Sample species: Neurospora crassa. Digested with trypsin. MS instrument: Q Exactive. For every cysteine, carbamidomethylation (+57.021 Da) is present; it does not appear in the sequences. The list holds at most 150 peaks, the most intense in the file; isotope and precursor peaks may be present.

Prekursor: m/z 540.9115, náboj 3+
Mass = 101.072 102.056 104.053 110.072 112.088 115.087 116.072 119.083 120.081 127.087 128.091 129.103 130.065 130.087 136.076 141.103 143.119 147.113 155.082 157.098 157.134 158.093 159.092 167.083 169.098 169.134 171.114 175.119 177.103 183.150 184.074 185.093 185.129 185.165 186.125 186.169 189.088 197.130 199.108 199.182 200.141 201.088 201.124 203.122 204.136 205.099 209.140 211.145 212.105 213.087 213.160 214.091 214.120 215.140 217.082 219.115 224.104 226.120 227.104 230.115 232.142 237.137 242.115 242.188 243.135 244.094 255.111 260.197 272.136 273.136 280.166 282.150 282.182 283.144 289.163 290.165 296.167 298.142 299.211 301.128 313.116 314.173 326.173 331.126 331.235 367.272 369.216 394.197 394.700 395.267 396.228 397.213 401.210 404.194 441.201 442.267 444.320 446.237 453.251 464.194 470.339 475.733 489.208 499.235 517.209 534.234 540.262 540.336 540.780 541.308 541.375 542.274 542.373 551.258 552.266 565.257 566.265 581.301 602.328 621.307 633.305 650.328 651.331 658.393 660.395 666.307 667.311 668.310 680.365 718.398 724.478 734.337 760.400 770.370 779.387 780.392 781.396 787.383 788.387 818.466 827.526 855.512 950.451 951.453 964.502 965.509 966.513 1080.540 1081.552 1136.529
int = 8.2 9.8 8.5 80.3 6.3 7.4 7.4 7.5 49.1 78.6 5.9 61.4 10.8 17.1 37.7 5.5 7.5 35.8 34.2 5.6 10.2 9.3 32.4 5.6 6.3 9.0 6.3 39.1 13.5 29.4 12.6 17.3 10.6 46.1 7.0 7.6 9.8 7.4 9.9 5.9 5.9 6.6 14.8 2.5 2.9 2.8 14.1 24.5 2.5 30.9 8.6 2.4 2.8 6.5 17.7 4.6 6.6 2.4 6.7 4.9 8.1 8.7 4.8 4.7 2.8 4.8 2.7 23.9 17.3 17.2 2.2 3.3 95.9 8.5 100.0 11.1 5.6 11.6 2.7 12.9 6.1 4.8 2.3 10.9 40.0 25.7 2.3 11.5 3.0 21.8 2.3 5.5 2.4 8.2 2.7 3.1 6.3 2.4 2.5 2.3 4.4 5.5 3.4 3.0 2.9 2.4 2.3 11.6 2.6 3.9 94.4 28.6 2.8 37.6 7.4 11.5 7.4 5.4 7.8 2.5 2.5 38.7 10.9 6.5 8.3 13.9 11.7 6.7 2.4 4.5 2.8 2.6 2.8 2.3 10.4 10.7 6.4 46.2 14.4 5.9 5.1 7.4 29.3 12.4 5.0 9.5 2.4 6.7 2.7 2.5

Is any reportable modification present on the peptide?
No modifications to list.

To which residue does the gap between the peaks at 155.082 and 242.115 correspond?
Measured gap 87.033 versus residue mass 87.032: a match to serine (S).

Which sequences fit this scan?
GPSENWYHVFDNR
ID confidence: very strong, 99%

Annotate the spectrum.
175.119 y1, 289.163 y2, 404.194 y3, 551.258 y4, 650.328 y5, 787.383 y6, 394.197 y6++, 950.451 y7, 475.733 y7++, 1136.529 y8, 155.082 b2, 242.115 b3, 158.093 y1-NH3, 272.136 y2-NH3, 534.234 y4-NH3, 633.305 y5-NH3, 770.370 y6-NH3, 224.104 b3-H2O, 127.087 a2, 214.120 a3, 313.116 int SEN-H2O, 331.126 int SEN, 464.194 int NWY, 499.235 int HVFD, 517.209 int SENW, 102.056 imm(E), 110.072 imm(H), 112.088 imm(R-NH3), 120.081 imm(F), 136.076 imm(Y), 159.092 imm(W), 128.091 a2 M+1, 290.165 y2 M+1, 394.700 y6++ M+1, 552.266 y4 M+1, 651.331 y5 M+1, 788.387 y6 M+1, 951.453 y7 M+1

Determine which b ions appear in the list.
b2 and b3.